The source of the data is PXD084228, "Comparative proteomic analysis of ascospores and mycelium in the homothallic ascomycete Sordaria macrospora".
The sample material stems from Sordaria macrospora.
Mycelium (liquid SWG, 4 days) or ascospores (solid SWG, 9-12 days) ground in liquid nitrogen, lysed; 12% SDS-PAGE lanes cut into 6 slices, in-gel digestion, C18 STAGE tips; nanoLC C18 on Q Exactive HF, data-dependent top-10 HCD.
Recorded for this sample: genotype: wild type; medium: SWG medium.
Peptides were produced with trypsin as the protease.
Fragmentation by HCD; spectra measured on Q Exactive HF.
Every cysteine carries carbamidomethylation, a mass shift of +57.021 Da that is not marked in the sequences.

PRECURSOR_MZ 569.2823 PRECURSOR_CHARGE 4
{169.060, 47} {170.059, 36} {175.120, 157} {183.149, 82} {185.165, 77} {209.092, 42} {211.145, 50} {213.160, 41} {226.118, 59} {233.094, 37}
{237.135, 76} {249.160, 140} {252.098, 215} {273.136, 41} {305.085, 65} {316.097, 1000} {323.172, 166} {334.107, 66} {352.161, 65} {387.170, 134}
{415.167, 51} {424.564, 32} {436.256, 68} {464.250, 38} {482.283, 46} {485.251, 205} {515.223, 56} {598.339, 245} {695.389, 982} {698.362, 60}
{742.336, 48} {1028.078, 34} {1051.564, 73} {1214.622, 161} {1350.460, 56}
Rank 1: EGM[Oxidation]VLYDVHYNNKPLFYR [90%]
Mods: oxidation on M3; Monoisotopic mass: 2273.0939 Da; Intensity explained: 72%; Backbone bonds with an ion: 7 of 17; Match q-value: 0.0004; Species: Sordaria macrospora; Neutral mass: 2273.100 Da; Order not shown by the fragments: E1-M3, V4-H9, N11-K13, F16-Y17
Peak labels:
* 316.097 = b3-18
* 695.389 = y5
* 598.339 = y4
* 485.251 = y3
* 1214.622 = y9
* 175.120 = y1
* 183.149 = internal PL-28
* 185.165 = internal VL-28
* 237.135 = internal VH
* 1051.564 = y8
* 334.107 = b3
* 352.161 = internal DVH
* 515.223 = internal YDVH
* 415.167 = b4-18
* 211.145 = internal PL
* 169.060 = b2-18
* 213.160 = internal VL